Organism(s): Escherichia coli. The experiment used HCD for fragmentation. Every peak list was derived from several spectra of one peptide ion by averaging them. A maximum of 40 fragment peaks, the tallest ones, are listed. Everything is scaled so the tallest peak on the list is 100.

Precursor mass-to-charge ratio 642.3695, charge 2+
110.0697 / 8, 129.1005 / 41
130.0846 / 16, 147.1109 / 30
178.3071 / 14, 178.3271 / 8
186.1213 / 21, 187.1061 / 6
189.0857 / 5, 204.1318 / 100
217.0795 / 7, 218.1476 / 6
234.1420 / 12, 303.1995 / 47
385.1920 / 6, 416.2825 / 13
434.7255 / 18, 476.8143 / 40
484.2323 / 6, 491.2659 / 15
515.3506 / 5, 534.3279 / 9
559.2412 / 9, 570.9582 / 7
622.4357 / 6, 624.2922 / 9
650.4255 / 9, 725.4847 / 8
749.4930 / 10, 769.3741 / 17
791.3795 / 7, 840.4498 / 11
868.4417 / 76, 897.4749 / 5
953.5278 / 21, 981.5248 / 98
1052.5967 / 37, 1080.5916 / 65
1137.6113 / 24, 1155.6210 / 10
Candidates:
  SEDARPIVLVGK (secure)
Modifications: none
Elemental formula: C56H98N16O18
Theoretical neutral mass: 1282.7245 Da
Cleavages seen: 8 of 11
What each peak is: 129.1005 is y1-H2O | 130.0846 is y1-NH3 | 147.1109 is y1 | 186.1213 is y2-H2O | 187.1061 is y2-NH3 | 189.0857 is a2 | 204.1318 is y2 | 217.0795 is b2 | 303.1995 is y3 | 385.1920 is b7 2+ | 416.2825 is y4 | 434.7255 is b8 2+ | 476.8143 is y9 2+ | 491.2659 is b9 2+ | 515.3506 is y5 | 534.3279 is y10 2+ | 559.2412 is b5 | 725.4847 is y7 | 769.3741 is b7 | 840.4498 is a8 | 868.4417 is b8 | 953.5278 is a9 | 981.5248 is b9 | 1052.5967 is a10 | 1080.5916 is b10 | 1137.6113 is b11